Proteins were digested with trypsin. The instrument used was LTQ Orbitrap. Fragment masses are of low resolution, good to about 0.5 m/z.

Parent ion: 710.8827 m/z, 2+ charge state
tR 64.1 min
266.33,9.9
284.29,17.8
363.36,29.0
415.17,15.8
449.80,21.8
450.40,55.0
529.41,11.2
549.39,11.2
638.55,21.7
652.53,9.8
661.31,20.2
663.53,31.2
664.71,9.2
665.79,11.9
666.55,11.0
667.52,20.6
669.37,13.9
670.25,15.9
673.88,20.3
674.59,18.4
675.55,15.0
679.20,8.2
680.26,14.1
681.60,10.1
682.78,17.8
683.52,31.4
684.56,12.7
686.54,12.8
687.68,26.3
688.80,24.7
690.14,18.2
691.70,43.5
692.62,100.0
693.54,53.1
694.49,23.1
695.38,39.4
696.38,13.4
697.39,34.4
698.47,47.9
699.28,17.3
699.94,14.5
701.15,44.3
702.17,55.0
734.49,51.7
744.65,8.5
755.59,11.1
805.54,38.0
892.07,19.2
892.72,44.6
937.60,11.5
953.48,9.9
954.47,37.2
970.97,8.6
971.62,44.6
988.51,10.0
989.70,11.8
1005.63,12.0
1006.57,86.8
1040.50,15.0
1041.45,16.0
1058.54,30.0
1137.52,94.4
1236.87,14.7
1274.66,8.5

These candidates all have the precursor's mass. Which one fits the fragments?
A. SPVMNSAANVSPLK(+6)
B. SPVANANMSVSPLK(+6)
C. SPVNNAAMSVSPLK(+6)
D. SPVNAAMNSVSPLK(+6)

A, i.e. SPVMNSAANVSPLK(+6). Match counts for b and y ions: 18 for A, 10 for B, 10 for C and 10 for D.

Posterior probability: 99%
Fragment matches:
y2: 266.33
y3: 363.36
y4: 450.40
y5: 549.39
y6: 663.53
y7: 734.49
y8: 805.54
y9: 892.72
y10: 1006.57
y11: 1137.52
y12: 1236.87
y13++: 667.52
b3: 284.29
b4: 415.17
b5: 529.41
b10: 971.62
b11: 1058.54
b7-H2O: 669.37
b10-H2O: 953.48
b11-H2O: 1040.50
prec-H2O++: 702.17
y6 iso1: 664.71